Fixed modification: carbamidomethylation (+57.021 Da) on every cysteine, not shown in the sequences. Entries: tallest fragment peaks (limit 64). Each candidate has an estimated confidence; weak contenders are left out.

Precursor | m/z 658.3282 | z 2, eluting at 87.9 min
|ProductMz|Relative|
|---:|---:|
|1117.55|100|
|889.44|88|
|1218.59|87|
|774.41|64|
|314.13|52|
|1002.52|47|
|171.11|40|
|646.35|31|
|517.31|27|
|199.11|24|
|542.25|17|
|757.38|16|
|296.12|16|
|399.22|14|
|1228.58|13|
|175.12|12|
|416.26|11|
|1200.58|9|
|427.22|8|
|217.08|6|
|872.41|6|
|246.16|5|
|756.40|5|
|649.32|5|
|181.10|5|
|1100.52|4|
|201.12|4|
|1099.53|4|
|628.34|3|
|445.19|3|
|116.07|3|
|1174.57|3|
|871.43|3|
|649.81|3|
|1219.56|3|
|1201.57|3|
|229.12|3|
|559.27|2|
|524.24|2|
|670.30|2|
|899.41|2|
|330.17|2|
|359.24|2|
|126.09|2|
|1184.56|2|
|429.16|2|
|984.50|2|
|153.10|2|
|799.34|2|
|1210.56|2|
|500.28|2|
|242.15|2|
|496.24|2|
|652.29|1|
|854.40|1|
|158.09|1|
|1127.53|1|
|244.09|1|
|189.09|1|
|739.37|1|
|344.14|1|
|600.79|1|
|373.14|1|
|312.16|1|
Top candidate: PTDLDQETGLAR
Confidence: 99%
Chemical formula: C54H90N16O22
Calculated monoisotopic mass: 1314.6416 Da
Matched intensity: 95%
Observed mass: 1314.642 Da
Cleavage: one end was not made by the enzyme
Ions assigned:
158.09 y1-17
171.11 a2
175.12 y1
181.10 b2-18
189.09 int TD-28
199.11 b2
201.12 int DL-28
217.08 int TD
229.12 int DL
242.15 int GLA
244.09 int DQ
246.16 y2
296.12 b3-18
312.16 int TDL-18
314.13 b3
330.17 int TDL
344.14 int DLD
359.24 y3
373.14 int DQE
399.22 a4
416.26 y4
427.22 b4
445.19 int TDLD
500.28 y5-17
517.31 y5
524.24 b5-18
542.25 b5
559.27 y10(2+)
600.79 y11-18(2+)
628.34 y6-18
646.35 y6
649.32 parent-18(2+)
649.81 parent-17(2+)
652.29 b6-18
670.30 b6
756.40 y7-18
757.38 y7-17
774.41 y7
799.34 b7
871.43 y8-18
872.41 y8-17
889.44 y8
984.50 y9-18
1002.52 y9
1099.53 y10-18
1100.52 y10-17
1117.55 y10
1200.58 y11-18
1201.57 y11-17
1218.59 y11

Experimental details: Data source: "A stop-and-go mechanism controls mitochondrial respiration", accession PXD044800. Sampled organism(s): Saccharomyces cerevisiae. Sample conditions: material: mitochondria. The proteins were cleaved with trypsin. Measurements were performed with Orbitrap Exploris 480 as the instrument.